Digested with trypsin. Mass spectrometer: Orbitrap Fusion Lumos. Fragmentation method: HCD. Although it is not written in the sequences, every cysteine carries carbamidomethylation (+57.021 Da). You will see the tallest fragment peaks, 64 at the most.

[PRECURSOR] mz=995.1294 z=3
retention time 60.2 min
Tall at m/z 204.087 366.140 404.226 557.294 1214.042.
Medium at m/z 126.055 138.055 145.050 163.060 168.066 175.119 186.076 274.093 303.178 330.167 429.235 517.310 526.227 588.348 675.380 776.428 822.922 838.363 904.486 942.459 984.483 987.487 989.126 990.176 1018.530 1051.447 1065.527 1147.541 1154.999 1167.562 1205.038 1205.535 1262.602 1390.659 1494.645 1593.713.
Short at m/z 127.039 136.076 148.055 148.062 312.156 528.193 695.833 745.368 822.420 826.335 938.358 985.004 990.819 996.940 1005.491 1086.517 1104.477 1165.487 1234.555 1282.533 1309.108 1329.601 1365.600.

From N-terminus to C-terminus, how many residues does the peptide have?
Length: 26 residues.

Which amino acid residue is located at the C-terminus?
Arginine (R).

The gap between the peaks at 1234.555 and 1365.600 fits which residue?
The peaks are 131.045 apart, matching methionine (M) with residue mass 131.040.

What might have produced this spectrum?
VTEVQPSDQYSMEVQDENQTSAITQR - 99%

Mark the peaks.
136.076: immonium Y, 175.119: y1, 303.178: y2, 312.156: b3-H2O, 330.167: b3, 404.226: y3, 429.235: b4, 517.310: y4, 557.294: b5, 588.348: y5, 675.380: y6, 695.833: y12++, 745.368: y13++, 776.428: y7, 904.486: y8, 989.126: prec-H2O+++, 1018.530: y9, 1205.038: y21-H2O++, 1205.535: y21-NH3++, 1214.042: y21++, 1234.555: b11, 1262.602: y11, 1365.600: b12, 1390.659: y12, 1494.645: b13, 1593.713: b14

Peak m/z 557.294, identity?
The peak at m/z 557.294 comes from b5, that is, the first 5 residues (VTEVQ), charge 1+.

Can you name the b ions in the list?
b3, b4, b5, b11, b12, b13 and b14.

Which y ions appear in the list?
y1, y2, y3, y4, y5, y6, y7, y8, y9, y11, y12, y13 and y21.